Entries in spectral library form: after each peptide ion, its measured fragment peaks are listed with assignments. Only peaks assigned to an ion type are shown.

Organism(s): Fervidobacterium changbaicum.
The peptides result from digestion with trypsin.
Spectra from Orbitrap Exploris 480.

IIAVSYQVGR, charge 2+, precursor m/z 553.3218
136.076   29 (imm Y) | 175.119   22 (y1) | 199.180   73 (a2) | 227.175   44 (b2) | 298.212   18 (b3) | 709.362   47 (y6) | 808.425   25 (y7) | 879.466   100 (y8) | 992.551   12 (y9)
Confidence in the match: 99%

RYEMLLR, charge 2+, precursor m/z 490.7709
136.076   17 (imm Y) | 157.108   9 (y1-H2O) | 158.092   19 (y1-NH3) | 175.119   100 (y1) | 261.091   11 (int. EM) | 271.176   14 (y2-NH3) | 421.219   5 (a3) | 449.214   13 (b3) | 482.259   68 (precursor-NH3²⁺) | 532.324   15 (y4)
580.256   16 (b4) | 661.372   14 (y5) | 665.344   13 (a5) | 676.315   9 (b5-NH3) | 693.338   38 (b5) | 778.426   16 (a6) | 806.423   21 (b6) | 824.431   40 (y6)
Confidence in the match: 99%

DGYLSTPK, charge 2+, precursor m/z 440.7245
129.102   48 (y1-H2O) | 130.086   9 (y1-NH3) | 136.076   100 (imm Y) | 145.060   13 (a2) | 147.113   13 (y1) | 173.056   7 (b2) | 226.155   5 (y2-H2O) | 244.165   42 (y2) | 336.120   6 (b3) | 345.212   7 (y3)
414.240   4 (y4-H2O) | 432.244   14 (y4) | 545.330   24 (y5) | 708.385   6 (y6)
Confidence in the match: 99%

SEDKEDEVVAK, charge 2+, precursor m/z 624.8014
129.102   100 (y1-H2O) | 130.086   27 (y1-NH3) | 147.113   77 (y1) | 189.088   51 (a2) | 200.139   13 (y2-H2O) | 217.082   37 (b2) | 218.150   91 (y2) | 317.219   28 (y3) | 416.288   15 (y4) | 459.247   28 (y8²⁺)
508.252   14 (y9-NH3²⁺) | 516.766   39 (y9²⁺) | 572.273   14 (y10-H2O²⁺) | 615.802   12 (precursor-H2O²⁺) | 660.359   22 (y6) | 704.282   15 (b6) | 789.397   62 (y7) | 833.320   31 (b7) | 917.500   18 (y8) | 932.382   51 (b8)
1031.460   16 (b9) | 1032.510   38 (y9)
Confidence in the match: 99%

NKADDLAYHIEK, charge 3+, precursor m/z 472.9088
129.102   100 (y1-H2O) | 130.086   30 (y1-NH3) | 136.076   62 (imm Y) | 147.113   38 (y1) | 226.119   22 (b2-NH3) | 258.145   13 (y2-H2O) | 263.652   16 (y4²⁺) | 276.154   13 (y2) | 302.097   28 (int. ADD) | 345.182   10 (y5²⁺)
372.166   19 (int. AYH) | 380.699   8 (y6²⁺) | 389.240   20 (y3) | 414.213   13 (int. YHI) | 429.208   9 (b4) | 437.242   7 (y7²⁺) | 485.246   8 (int. LAYH) | 526.299   31 (y4) | 543.255   8 (int. YHIE) | 544.237   29 (b5)
587.785   8 (y10²⁺) | 657.324   13 (b6) | 689.362   32 (y5) | 760.397   37 (y6) | 988.495   7 (y8) | 1103.528   6 (y9)
Confidence in the match: 99%

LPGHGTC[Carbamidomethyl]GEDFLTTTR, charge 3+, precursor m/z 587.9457
120.081   82 (imm F) | 133.042   5 (imm C(cam)) | 158.093   5 (y1-NH3) | 175.119   22 (y1) | 183.149   6 (a2) | 187.072   6 (int. GE) | 215.139   5 (int. LT) | 235.109   9 (int. DF-CO) | 259.140   8 (y2-NH3) | 263.103   6 (int. DF)
276.166   6 (y2) | 377.217   22 (y3) | 460.251   4 (y4-H2O) | 462.246   8 (b5) | 478.262   100 (y4) | 512.709   20 (b10²⁺) | 573.335   5 (y5-H2O) | 591.346   59 (y5) | 610.239   5 (int. PGHGTC[Carbamidomethyl]) | 723.320   4 (b7)
738.411   22 (y6) | 780.344   7 (b8) | 824.869   5 (y15²⁺) | 825.374   6 (y15²⁺ M+1) | 853.440   28 (y7) | 909.386   7 (b9) | 982.481   5 (y8) | 1024.412   27 (b10) | 1171.482   11 (b11)
Confidence in the match: 99%